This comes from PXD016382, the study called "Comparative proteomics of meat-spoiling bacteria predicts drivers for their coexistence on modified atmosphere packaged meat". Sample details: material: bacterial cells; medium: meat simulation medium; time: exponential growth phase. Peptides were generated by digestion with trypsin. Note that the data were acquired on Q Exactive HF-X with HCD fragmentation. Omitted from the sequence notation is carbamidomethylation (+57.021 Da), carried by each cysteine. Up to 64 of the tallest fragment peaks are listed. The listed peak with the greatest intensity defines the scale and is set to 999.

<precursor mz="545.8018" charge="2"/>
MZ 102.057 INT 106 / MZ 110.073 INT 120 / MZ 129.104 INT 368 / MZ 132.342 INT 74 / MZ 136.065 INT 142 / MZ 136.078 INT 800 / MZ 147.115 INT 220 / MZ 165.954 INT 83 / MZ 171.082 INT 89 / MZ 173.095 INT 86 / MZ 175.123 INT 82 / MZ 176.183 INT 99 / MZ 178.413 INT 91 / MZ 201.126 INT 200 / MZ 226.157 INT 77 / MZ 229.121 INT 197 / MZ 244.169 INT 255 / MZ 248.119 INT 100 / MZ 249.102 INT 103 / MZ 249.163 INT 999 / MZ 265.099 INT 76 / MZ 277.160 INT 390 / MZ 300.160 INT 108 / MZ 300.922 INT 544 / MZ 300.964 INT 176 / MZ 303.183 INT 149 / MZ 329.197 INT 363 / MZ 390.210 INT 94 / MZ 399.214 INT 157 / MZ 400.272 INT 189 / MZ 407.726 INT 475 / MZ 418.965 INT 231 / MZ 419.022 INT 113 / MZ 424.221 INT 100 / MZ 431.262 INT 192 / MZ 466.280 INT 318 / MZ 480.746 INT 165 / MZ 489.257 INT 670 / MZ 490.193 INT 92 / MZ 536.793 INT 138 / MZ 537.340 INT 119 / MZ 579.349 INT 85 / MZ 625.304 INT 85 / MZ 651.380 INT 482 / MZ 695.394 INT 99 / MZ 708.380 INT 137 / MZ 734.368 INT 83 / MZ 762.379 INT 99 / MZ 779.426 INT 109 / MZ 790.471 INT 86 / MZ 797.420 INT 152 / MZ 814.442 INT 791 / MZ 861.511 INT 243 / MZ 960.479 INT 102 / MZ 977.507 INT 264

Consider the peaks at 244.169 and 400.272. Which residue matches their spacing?
The match is arginine (R): gap 156.103, residue mass 156.101.

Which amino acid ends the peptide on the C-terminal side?
Lysine, K.

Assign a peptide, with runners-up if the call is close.
IYYNHRPK [0.99]

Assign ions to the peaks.
imm. H 110.07; y1-18 129.10; imm. Y 136.08; y1 147.12; y2-18 226.16; y2 244.17; a2 249.16; b2 277.16; y6-17^2 399.21; y3 400.27; y6^2 407.73; b6^2 424.22; y7-17^2 480.75; y7^2 489.26; p-18^2 536.79; y5 651.38; y6-17 797.42; y6 814.44; y7-17 960.48; y7 977.51